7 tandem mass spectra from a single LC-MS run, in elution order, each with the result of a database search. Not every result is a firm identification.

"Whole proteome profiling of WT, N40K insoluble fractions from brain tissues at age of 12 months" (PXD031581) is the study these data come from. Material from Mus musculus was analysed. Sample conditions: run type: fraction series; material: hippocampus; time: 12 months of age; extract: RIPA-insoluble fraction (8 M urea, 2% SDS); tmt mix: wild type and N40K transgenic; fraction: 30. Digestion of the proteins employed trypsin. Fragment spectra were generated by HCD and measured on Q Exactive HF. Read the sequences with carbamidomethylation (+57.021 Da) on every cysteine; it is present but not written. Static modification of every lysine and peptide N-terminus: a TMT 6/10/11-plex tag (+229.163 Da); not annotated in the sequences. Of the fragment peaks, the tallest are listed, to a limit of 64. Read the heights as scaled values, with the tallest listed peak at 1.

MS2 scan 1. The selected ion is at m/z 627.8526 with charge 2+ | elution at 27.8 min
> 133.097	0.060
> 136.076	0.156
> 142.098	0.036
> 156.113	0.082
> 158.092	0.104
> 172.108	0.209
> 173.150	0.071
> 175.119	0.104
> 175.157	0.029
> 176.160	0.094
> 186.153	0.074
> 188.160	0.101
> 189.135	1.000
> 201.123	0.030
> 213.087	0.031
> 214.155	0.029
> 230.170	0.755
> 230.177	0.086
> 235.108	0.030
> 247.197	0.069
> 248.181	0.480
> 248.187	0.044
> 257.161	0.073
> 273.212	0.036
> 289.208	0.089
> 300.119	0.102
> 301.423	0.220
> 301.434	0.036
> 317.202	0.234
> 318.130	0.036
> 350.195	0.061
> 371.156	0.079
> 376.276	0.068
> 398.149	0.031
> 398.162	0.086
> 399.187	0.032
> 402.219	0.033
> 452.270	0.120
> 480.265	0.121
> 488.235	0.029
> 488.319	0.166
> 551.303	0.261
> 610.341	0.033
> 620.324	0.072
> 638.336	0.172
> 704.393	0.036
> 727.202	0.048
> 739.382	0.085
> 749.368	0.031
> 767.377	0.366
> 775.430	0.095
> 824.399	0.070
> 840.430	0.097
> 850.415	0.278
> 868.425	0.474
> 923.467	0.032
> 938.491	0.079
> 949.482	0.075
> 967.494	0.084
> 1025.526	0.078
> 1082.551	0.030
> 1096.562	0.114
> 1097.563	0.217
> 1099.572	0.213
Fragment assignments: y1 189.135 | cleaved tag 230.170 | b6 868.425 | b5 767.377 | b6-H2O 850.415 | b3 551.303 | b1 317.202 | y1-NH3 172.108 | b4 638.336 | y4 488.319 | immonium Y 136.076 | b2 480.265 | a2 452.270 | internal SET-H2O 300.119 | a6 840.430 | y7 775.430 | a1 289.208 | a5 739.382 | b7 967.494 | y8 938.491 | b7-H2O 949.482 | b4-H2O 620.324 | y6 704.393 | internal SET 318.130 | a4 610.341 | b5-H2O 749.368 | internal YA 235.108 | internal TV 201.123
Putative peptide: SYASETVVR(me)
ID confidence: strong, 90%
Precursor mass error: +7.0 ppm

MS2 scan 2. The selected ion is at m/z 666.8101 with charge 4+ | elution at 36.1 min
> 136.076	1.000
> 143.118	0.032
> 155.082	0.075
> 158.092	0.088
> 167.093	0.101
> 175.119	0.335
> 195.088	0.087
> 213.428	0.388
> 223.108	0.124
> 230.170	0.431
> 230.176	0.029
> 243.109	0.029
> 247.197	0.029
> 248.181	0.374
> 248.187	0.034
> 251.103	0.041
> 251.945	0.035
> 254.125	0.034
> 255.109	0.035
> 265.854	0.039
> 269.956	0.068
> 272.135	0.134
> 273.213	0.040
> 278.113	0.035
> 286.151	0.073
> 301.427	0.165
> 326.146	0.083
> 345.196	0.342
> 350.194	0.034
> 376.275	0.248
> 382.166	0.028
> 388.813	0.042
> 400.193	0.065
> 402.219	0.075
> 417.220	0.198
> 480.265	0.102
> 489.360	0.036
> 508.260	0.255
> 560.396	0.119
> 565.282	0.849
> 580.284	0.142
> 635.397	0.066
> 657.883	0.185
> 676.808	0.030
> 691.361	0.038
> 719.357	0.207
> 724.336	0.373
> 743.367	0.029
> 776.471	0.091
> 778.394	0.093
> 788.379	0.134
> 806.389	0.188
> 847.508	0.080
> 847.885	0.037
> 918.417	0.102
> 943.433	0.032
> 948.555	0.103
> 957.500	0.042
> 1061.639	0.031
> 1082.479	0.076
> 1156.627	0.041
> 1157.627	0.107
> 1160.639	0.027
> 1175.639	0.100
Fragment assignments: immonium Y 136.076 | b3 565.282 | cleaved tag 230.170 | y7 724.336 | b1 345.196 | y1 175.119 | b2 508.260 | b5 719.357 | y4 417.220 | b6 806.389 | y5 580.284 | b6-H2O 788.379 | internal DR 272.135 | internal SY-CO 223.108 | y9 918.417 | a2 480.265 | internal GH-CO 167.093 | a6 778.394 | y1-NH3 158.092 | internal GH 195.088 | internal GP 155.082 | y2-NH3 286.151 | y4-NH3 400.193 | internal SY 251.103 | a5 691.361 | y16++ 847.885 | internal YGG 278.113 | y12++ 676.808 | internal GGQ 243.109
Putative peptide: DYGPGSYGGLDRDYGHGSYGGQR via the M+1 peak
ID confidence: very strong, 99%

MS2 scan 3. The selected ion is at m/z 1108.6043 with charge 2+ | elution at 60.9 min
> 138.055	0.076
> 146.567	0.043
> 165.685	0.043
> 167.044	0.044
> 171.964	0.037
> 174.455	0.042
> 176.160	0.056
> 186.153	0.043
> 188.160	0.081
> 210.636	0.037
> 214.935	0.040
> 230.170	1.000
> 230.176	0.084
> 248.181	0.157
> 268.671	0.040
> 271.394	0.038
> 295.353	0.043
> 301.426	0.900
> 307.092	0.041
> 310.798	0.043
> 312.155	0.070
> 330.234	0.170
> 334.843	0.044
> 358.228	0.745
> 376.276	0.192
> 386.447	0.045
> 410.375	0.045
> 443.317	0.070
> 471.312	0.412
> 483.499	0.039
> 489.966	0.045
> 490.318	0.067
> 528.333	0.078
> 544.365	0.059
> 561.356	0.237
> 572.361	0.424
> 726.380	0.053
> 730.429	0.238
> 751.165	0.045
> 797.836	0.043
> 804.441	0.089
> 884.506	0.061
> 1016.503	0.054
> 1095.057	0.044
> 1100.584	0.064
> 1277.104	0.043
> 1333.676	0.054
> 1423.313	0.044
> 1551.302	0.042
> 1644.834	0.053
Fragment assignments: cleaved tag 230.170 | b1 358.228 | b3 572.361 | b2 471.312 | y3 561.356 | y1 376.276 | a1 330.234 | y5 804.441 | internal PVD 312.155 | a2 443.317 | y2 490.318 | y8-NH3 1100.584 | a3 544.365 | y10 1333.676 | y13 1644.834
Putative peptide: QLTPVDSEALENEANK
ID confidence: strong, 90%
Precursor mass error: +9.1 ppm
Specificity: one end was not made by the enzyme

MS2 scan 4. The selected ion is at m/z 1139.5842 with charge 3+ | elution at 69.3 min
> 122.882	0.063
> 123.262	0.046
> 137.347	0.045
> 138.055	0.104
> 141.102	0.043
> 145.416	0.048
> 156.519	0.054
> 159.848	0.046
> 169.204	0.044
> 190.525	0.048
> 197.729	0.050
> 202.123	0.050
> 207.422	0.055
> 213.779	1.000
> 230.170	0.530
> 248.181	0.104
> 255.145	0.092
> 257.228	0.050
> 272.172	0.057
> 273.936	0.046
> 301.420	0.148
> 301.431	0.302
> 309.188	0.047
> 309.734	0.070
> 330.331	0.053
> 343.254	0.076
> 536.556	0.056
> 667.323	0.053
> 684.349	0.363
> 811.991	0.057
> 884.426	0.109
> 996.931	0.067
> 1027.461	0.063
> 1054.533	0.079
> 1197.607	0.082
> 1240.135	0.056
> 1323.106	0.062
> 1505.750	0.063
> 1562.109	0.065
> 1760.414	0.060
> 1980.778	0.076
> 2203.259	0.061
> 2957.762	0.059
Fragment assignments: cleaved tag 230.170 | y6 684.349 | y8 884.426 | y2-NH3 255.145 | y10 1054.533 | b1 343.254 | y2 272.172 | y6-NH3 667.323
Putative peptide: LGAEEERP(ox)GTPELAPAPMQAAAVAEPMPSPR via the M+1 peak
ID confidence: weak, 40%
Next best: LGAEEERPGTPELAPAPM(ox)QAAAVAEPMPSPR via the M+1 peak, very weak, 15%
The peaks do not settle the modification site.

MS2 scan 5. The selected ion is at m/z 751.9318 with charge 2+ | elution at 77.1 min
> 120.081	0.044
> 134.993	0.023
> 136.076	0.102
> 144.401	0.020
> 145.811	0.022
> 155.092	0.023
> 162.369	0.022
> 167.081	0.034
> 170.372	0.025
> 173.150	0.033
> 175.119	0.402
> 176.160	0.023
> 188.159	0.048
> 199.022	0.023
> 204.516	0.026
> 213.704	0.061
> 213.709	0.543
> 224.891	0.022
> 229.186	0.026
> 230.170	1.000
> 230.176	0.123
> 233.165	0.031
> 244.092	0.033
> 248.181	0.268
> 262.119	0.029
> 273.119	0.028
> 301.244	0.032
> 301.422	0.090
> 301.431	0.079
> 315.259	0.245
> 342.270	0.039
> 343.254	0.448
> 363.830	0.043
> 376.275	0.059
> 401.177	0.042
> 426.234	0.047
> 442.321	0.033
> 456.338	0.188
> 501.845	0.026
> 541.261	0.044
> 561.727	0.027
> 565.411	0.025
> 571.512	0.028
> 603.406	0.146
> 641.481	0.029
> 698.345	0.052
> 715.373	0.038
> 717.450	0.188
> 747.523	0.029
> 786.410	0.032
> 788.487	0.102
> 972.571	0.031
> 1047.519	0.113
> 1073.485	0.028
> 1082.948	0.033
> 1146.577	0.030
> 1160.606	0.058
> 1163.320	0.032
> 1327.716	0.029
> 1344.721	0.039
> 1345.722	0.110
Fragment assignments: cleaved tag 230.170 | b1 343.254 | y1 175.119 | a1 315.259 | b4 717.450 | b2 456.338 | b3 603.406 | y9 1047.519 | b5 788.487 | y10 1160.606 | y6-NH3 698.345 | internal PSLQ 426.234 | internal PSLQD 541.261 | immonium F 120.081 | y3-NH3 401.177 | y6 715.373 | y7 786.410 | b7 972.571 | y2-NH3 273.119
Putative peptide: IIFNAPSLQDR
ID confidence: very strong, 99%
Precursor mass error: +2.3 ppm
Specificity: one end was not made by the enzyme

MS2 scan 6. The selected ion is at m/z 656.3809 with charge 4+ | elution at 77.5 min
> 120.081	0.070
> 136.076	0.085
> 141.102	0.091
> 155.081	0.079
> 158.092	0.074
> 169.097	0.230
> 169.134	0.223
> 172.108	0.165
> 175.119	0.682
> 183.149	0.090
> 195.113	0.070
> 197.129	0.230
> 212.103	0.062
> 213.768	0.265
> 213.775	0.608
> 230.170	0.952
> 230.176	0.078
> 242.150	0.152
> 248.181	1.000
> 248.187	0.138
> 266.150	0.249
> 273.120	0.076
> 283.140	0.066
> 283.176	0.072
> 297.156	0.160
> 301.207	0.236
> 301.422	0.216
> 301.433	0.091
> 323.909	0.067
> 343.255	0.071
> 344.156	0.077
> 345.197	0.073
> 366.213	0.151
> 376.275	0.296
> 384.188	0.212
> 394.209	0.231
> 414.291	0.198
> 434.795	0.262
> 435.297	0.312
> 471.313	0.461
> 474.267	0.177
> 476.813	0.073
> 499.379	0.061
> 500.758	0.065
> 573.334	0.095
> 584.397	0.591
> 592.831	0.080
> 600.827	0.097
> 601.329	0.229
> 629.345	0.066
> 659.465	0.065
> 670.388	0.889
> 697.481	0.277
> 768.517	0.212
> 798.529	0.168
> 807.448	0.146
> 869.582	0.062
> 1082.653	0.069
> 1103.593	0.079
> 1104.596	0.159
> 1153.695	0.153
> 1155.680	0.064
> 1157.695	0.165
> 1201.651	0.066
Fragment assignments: cleaved tag 230.170 | y6 670.388 | y1 175.119 | b3 584.397 | b2 471.313 | b4 697.481 | internal PAP 266.150 | internal PPAQ 394.209 | y11++ M+1 601.329 | b5 768.517 | y4 474.267 | internal PAQ 297.156 | y10 M+1 1104.596 | y7 807.448 | y11++ 600.827 | y5 573.334 | y10 1103.593 | y3-NH3 344.156 | y2-NH3 273.120 | y1-NH3 158.092 | b1 343.255
Putative peptide: IQLIAM(ox)QPIPAPPAQHPVLADR via the M+1 peak
ID confidence: moderate, 70%
Next best: IQLIAMQPIP(ox)APPAQHPVLADR via the M+1 peak, very weak, 15%; IQLIAMQP(ox)IPAPPAQHPVLADR via the M+1 peak, very weak, 10%
The peaks do not settle the modification site.

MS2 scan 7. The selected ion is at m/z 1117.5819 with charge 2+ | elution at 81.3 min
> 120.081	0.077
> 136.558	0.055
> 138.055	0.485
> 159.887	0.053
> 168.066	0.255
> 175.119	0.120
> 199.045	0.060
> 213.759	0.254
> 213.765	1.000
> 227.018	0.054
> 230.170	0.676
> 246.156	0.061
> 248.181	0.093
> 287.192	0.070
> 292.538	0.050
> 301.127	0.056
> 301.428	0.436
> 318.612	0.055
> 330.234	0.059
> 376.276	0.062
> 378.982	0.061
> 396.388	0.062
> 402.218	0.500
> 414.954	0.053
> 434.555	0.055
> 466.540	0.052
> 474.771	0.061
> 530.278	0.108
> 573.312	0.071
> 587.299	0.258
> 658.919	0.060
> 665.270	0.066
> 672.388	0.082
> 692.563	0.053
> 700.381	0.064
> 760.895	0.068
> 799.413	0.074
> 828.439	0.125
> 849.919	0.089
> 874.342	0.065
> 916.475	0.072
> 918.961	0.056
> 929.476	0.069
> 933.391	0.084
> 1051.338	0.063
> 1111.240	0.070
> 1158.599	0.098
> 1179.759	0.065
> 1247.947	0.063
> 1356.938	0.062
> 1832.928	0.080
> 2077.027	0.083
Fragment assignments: cleaved tag 230.170 | b2 402.218 | b4 587.299 | b6 828.439 | y1 175.119 | b3 530.278 | a5 672.388 | immonium F 120.081 | y16++ 916.475 | y5 573.312 | b1 287.192 | y8 929.476 | b5 700.381 | y2 246.156
Putative peptide: GDQGLQSIEFQVEQAQAR via the M+1 peak
ID confidence: very strong, 99%